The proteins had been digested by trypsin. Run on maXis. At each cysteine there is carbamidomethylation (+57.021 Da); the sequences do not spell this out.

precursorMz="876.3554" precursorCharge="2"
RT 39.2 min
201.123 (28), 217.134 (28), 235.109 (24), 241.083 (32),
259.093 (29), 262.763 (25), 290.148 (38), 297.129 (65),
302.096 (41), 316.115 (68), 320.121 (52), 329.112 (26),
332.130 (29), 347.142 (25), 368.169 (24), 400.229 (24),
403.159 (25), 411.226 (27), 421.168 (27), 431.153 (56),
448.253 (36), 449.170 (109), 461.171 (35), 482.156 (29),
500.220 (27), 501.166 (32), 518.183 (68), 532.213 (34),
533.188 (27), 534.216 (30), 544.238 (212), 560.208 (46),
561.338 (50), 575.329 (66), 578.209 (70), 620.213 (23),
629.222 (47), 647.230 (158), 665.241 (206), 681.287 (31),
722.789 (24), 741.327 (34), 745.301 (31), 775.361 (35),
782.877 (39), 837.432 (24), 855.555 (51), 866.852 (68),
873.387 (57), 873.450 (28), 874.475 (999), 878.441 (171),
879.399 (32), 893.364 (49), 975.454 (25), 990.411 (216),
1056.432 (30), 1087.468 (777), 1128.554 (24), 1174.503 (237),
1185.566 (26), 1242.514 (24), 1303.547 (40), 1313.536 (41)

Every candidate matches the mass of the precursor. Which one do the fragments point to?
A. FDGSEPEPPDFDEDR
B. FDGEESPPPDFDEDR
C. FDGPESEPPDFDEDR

B, peptide FDGEESPPPDFDEDR. Tally of matched b and y ions: 7 for A, 14 for B and 7 for C.

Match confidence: 0.99
Fragment matches: 235.109: a2; 241.083: int(EE-H2O); 259.093: int(EE); 290.148: y2; 302.096: int(DGE); 316.115: int(GEE); 320.121: b3; 421.168: a4; 431.153: b4-H2O; 449.170: b4; 534.216: y4; 544.238: y9^2; 578.209: b5; 647.230: b6-H2O; 665.241: b6; 681.287: y5; 745.301: y13^2; 893.364: y7; 990.411: y8; 1087.468: y9; 1174.503: y10; 1303.547: y11